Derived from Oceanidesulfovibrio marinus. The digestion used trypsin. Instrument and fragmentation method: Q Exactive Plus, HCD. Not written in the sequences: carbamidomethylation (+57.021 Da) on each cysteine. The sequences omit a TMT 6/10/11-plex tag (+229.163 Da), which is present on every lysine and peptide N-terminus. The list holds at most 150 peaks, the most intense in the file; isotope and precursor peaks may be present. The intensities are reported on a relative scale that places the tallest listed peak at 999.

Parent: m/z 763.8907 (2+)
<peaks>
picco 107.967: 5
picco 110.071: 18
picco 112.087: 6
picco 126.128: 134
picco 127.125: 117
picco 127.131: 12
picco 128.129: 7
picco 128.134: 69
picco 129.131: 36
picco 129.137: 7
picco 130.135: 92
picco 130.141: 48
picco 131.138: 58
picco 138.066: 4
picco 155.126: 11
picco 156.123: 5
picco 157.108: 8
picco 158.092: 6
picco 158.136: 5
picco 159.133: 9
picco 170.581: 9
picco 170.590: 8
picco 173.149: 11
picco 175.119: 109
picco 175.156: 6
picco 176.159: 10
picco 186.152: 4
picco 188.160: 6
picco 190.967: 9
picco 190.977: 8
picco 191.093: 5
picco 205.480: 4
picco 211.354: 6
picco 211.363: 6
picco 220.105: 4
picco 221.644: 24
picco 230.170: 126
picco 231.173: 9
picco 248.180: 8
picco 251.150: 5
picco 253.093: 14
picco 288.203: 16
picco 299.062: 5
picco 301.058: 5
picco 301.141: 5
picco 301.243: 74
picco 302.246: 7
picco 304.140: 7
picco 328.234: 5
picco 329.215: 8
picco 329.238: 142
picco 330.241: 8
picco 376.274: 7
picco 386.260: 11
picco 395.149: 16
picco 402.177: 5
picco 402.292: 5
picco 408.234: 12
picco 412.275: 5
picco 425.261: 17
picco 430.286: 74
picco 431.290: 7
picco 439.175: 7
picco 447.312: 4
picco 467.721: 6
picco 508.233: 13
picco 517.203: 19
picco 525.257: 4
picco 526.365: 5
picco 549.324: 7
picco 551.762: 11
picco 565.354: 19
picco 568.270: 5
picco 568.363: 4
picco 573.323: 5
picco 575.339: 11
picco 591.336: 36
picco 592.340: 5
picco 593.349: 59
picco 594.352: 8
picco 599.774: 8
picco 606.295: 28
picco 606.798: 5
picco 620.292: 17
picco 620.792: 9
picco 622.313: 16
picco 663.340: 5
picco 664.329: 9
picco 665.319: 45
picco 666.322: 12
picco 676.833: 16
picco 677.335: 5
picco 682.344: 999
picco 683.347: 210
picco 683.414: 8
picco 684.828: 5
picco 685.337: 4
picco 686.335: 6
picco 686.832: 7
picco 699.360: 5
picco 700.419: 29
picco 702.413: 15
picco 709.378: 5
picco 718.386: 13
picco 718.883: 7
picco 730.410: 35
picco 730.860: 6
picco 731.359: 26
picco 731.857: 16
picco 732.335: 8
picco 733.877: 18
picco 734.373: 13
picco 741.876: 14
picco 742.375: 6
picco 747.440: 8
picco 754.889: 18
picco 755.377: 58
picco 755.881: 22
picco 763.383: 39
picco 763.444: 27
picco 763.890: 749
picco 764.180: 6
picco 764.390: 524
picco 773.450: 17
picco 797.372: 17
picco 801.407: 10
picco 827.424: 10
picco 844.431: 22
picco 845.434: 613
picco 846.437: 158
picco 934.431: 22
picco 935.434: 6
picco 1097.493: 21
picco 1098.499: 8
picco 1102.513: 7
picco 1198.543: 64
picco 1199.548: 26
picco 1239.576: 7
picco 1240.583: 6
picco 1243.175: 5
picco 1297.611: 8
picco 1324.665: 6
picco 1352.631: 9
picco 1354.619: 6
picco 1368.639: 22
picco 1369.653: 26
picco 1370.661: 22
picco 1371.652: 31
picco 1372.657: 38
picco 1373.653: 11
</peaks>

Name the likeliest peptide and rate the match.
1. VTYHDPCHLR (99%)

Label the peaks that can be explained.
[(682.344, "y5"), (763.890, "p²⁺"), (845.434, "b5"), (764.390, "p²⁺ iso1"), (683.347, "y5 iso1"), (846.437, "b5 iso1"), (329.238, "b1"), (126.128, "reporter"), (230.170, "tag ion"), (127.125, "reporter"), (175.119, "y1"), (130.135, "reporter"), (301.243, "a1"), (430.286, "b2"), (128.134, "reporter"), (1198.543, "y9"), (593.349, "b3"), (131.138, "reporter"), (755.377, "p-NH3²⁺"), (130.141, "reporter"), (665.319, "y5-NH3"), (129.131, "reporter"), (730.410, "b4"), (1199.548, "y9 iso1"), (934.431, "y7"), (755.881, "p-NH3²⁺ iso1"), (1097.493, "y8"), (517.203, "int. TYHD"), (565.354, "a3"), (110.071, "imm(H)"), (754.889, "p-H2O²⁺"), (620.292, "b8²⁺"), (425.261, "y3"), (797.372, "y6"), (288.203, "y2"), (676.833, "b9²⁺"), (395.149, "int. PCH"), (702.413, "a4"), (253.093, "int. HD"), (508.233, "int. PCHL"), (408.234, "y3-NH3"), (666.322, "y5-NH3 iso1"), (127.131, "reporter"), (575.339, "b3-H2O"), (551.762, "b7²⁺"), (827.424, "b5-H2O"), (231.173, "tag ion iso1"), (620.792, "b8²⁺ iso1"), (599.774, "y9²⁺"), (330.241, "b1 iso1"), (1098.499, "y8 iso1"), (157.108, "y1-H2O"), (594.352, "b3 iso1"), (431.290, "b2 iso1"), (1239.576, "b8"), (302.246, "a1 iso1"), (128.129, "reporter"), (129.137, "reporter"), (1102.513, "b7"), (1240.583, "b8 iso1"), (112.087, "imm(R-NH3)"), (935.434, "y7 iso1"), (467.721, "y7²⁺"), (158.092, "y1-NH3"), (402.292, "a2"), (677.335, "b9²⁺ iso1"), (568.270, "y4-NH3"), (402.177, "int. TYH"), (412.275, "b2-H2O"), (251.150, "int. HL")]

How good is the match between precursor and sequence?
m/z calculated: 763.8904. Resulting error: +0.4 ppm.